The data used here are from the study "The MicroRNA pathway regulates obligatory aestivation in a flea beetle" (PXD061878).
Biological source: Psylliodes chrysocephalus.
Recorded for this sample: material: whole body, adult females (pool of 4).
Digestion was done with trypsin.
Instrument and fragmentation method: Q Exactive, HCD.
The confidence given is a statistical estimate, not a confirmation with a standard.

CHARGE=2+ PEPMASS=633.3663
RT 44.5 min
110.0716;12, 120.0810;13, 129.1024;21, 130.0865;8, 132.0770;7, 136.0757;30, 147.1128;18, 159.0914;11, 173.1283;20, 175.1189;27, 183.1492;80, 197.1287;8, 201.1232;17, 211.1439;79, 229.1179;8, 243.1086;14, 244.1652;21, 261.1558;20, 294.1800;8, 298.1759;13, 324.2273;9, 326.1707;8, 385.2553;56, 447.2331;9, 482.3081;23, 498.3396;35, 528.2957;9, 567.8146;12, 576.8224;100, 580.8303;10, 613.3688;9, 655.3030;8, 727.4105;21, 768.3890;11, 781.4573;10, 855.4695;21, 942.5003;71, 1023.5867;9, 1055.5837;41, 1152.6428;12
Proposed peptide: LPLSQNDIPLR
Confidence in the match: 99%
Alternative assignments: none
Mods: none; Elemental formula: C56H96N16O17; Calculated mass: 1264.7139 Da; Share of listed intensity explained: 74%; Bonds covered: 9 of 10; Organism: Psylliodes chrysocephalus; Stretches of unproven order: P9-L10
Fragment ions: 173.1283 [LS-CO internal], 175.1189 [y1], 183.1492 [a2], 201.1232 [LS internal], 211.1439 [b2], 229.1179 [DI internal], 243.1086 [QN internal], 298.1759 [PLS internal], 324.2273 [b3], 326.1707 [DIP internal], 385.2553 [y3], 498.3396 [y4], 528.2957 [y9++], 567.8146 [y10-H2O++], 576.8224 [y10++], 613.3688 [y5], 655.3030 [PLSQND internal], 727.4105 [y6], 768.3890 [b7], 855.4695 [y7], 942.5003 [y8], 1055.5837 [y9], 1152.6428 [y10]